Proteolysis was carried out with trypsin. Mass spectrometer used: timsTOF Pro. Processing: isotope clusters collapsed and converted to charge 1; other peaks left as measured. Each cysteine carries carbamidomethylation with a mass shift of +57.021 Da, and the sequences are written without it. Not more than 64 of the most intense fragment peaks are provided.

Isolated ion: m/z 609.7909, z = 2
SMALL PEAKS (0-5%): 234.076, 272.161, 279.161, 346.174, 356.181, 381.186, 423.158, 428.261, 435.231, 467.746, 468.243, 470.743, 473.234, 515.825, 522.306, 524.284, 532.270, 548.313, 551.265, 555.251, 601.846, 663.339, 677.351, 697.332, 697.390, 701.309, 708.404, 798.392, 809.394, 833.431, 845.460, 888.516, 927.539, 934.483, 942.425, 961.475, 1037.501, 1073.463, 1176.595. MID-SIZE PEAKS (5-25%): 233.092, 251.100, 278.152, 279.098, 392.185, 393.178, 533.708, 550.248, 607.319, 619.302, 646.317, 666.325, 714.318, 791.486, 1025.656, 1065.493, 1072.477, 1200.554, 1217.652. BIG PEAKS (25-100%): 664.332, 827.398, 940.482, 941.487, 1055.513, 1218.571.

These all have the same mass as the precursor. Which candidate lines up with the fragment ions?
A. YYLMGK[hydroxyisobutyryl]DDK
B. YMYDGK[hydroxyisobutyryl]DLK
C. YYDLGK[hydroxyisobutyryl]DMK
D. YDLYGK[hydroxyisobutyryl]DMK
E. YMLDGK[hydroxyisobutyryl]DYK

Option D. b and y ion matches: 2 for A, 2 for B, 7 for C, 12 for D and 2 for E.

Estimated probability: 90%
Ions assigned: 251.100: a2, 272.161: int(GK[hydroxyisobutyryl]), 278.152: y2, 279.098: b2, 392.185: b3, 393.178: y3, 470.743: y7 2+, 550.248: int(YGK[hydroxyisobutyryl]D), 555.251: b4, 607.319: y4, 646.317: y5-H2O, 664.332: y5, 809.394: y6-H2O, 827.398: y6, 940.482: y7, 1037.501: y8-H2O, 1055.513: y8, 1072.477: b8, 1218.571: precursor